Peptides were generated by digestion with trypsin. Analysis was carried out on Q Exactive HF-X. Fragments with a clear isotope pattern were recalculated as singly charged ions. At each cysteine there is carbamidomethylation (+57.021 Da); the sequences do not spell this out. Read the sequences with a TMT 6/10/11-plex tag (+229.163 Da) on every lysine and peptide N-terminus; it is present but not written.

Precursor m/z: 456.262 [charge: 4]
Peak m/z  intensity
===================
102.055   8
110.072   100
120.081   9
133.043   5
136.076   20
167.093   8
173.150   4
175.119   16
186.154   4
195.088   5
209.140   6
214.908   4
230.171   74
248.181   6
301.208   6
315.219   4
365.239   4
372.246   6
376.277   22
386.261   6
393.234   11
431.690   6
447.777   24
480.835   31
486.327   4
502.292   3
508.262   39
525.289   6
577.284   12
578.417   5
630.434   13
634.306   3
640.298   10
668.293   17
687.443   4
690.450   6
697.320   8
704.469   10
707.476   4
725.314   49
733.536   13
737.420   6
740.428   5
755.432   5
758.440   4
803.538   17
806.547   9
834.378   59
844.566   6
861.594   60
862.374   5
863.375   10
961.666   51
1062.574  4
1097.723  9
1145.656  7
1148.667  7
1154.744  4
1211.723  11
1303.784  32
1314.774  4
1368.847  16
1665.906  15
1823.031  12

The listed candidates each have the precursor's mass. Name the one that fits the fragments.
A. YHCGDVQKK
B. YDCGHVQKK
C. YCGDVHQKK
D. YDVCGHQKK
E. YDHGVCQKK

YDCGHVQKK, option B. In terms of matched b and y ions, the counts are 7 for A, 13 for B, 6 for C, 6 for D and 6 for E.

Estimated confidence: 99%
Explained peaks: immonium H = 110.072, cleaved tag = 230.171, y(3) = 861.594, a(5) = 834.378, b(4) = 725.314, b(2) = 508.262, y(4)++ = 480.835, y(1) = 376.277, immonium Y = 136.076, b(3) = 668.293, y(2) = 733.536, b(1) = 393.234, a(3) = 640.298, y(5) = 1097.723, a(4) = 697.320, internal-GH-CO = 167.093, y(3)-NH3 = 844.566, b(5)++ = 431.690, internal-GH = 195.088, b(5) = 862.374, immonium C(cam) = 133.043, y(7) = 1314.774, y(6) = 1154.744, internal-QK = 486.327, a(1) = 365.239